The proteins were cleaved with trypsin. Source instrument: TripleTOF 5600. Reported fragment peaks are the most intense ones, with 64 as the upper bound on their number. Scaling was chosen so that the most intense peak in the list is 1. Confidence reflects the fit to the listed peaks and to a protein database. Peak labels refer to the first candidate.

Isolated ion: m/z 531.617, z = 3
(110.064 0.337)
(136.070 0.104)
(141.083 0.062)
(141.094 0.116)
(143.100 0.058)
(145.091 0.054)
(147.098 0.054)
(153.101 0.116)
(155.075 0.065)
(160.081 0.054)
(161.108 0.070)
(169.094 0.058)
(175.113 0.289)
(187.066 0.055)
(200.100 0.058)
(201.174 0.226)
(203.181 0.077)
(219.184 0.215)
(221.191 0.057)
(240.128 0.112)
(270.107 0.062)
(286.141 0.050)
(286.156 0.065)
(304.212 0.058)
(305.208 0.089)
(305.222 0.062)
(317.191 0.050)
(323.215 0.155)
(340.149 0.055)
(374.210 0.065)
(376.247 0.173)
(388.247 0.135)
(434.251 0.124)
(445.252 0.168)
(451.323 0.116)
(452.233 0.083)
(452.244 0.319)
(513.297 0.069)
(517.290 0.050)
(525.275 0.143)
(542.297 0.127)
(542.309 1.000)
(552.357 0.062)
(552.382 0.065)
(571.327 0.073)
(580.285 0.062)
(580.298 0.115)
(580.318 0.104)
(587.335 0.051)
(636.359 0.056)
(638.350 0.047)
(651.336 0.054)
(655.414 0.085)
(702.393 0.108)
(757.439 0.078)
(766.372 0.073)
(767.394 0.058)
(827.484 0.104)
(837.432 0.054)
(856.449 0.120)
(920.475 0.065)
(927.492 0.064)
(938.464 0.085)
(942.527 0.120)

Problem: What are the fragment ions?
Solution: y2-NH3+ (286.156); y3+ (374.210); y4+ (445.252); b1+ (452.244); y5-NH3+ (525.275); y5+ (542.309); b2+ (580.298); y6-NH3+ (638.350); b3+ (651.336); b4+ (766.372); y8+ (827.484); b6+ (938.464)

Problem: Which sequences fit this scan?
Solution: {"[iTRAQ8plex]-M[Oxidation]QADATLPAAQR": "99%"}

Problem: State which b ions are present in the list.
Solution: b1, b2, b3, b4 and b6.